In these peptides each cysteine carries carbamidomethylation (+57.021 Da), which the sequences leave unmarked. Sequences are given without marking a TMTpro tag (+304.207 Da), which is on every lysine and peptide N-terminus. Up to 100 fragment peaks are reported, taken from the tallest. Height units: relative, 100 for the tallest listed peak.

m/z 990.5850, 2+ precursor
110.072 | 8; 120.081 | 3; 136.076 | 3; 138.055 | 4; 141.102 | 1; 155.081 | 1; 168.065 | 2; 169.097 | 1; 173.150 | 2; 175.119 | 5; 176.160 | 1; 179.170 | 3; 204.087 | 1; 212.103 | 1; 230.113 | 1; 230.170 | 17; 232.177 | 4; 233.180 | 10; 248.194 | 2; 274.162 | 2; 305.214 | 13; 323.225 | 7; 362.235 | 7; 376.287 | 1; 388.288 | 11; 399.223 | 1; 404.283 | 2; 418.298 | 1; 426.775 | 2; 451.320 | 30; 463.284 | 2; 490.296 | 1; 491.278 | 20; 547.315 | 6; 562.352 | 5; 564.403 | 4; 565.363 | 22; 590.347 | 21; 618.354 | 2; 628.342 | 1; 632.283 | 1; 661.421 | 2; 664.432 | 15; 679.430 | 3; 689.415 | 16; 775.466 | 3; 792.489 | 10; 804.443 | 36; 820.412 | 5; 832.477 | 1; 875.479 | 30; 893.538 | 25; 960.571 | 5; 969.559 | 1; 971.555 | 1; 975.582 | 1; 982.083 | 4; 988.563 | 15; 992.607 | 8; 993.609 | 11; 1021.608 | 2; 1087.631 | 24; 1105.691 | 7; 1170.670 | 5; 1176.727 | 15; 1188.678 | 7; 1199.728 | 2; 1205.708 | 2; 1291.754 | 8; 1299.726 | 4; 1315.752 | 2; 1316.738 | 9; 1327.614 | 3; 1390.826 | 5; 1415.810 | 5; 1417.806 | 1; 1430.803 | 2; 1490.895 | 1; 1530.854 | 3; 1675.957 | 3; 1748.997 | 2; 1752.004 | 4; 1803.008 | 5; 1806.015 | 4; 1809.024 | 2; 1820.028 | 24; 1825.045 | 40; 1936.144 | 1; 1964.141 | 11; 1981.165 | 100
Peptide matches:
1) GEVVDAIVTQVNK (0.99)
Monoisotopic mass: 1979.1548 Da
Backbone bonds with an ion: 12 of 12
Residues the ladder does not order: none
Peaks accounted for:
ion	m/z
internal TQ-H2O	212.103
internal TQ	230.113
intact tag	305.214
b1	362.235
internal VDAI	399.223
y1	451.320
a2	463.284
b2	491.278
a3	562.352
y2	565.363
b3	590.347
a4	661.421
y3	664.432
b4	689.415
y4-NH3	775.466
y4	792.489
b5	804.443
b6	875.479
y5	893.538
a7	960.571
y6-NH3	975.582
b7	988.563
y6	992.607
b8	1087.631
y7	1105.691
b9-H2O	1170.670
y8	1176.727
b9	1188.678
y9	1291.754
b10	1316.738
y10	1390.826
b11	1415.810

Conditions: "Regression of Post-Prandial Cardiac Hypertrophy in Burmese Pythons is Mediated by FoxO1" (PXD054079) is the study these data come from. The analysed material came from Python bivittatus. Sample details: material: heart ventricle tissue; mixed: pooled feeding timepoints (TMT multiplex). Proteolysis was carried out with trypsin. The instrument was Q Exactive HF-X. Fragment m/z values are singly charged equivalents where a charge could be assigned, and as recorded otherwise.